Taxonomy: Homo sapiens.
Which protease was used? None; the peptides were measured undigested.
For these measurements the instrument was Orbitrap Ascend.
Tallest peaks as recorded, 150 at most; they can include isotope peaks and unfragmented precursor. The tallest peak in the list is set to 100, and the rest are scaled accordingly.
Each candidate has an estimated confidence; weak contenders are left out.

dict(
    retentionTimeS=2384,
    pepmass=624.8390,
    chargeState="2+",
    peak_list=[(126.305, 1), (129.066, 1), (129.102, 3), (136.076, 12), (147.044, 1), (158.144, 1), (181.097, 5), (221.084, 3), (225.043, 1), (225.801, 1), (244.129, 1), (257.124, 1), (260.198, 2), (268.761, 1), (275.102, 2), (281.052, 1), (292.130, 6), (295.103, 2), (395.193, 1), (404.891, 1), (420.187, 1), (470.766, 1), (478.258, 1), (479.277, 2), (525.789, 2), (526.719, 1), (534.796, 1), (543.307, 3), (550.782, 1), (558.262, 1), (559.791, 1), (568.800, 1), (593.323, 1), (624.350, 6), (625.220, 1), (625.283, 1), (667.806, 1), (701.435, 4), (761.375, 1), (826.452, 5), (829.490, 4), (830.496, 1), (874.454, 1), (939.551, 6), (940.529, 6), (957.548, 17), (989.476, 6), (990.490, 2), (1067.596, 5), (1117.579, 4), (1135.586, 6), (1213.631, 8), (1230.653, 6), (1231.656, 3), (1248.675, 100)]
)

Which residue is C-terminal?
Leucine or isoleucine, written L/I.

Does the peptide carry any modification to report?
Nope.

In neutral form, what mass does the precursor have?
1247.663 Da, from (m/z − 1.00728) × 2.

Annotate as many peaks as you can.
y2 (260.198); y6 (701.435); y7 (829.490); y8 (957.548); y8++ (479.277); y9++ (543.307); b2 (292.130); b3 (420.187); b6 (761.375); b7 (874.454); b8 (989.476); b9 (1117.579); y8-NH3 (940.529); y8-NH3++ (470.766); y9-H2O (1067.596); y9-NH3++ (534.796); b2-NH3 (275.102); b9-NH3++ (550.782); p (1248.675); immonium Y (136.076); y7 13C (830.496)

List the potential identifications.
YQQQGRLDKL
Confidence: confident, 99%
Other contenders: none close

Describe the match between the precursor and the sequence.
Using the theoretical m/z of 624.8384, one obtains an error of +1.0 ppm.

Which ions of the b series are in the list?
b2, b3, b6, b7, b8 and b9.

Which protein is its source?
HLA class II histocompatibility antigen gamma chain (CD74, P04233), residues 72 to 81.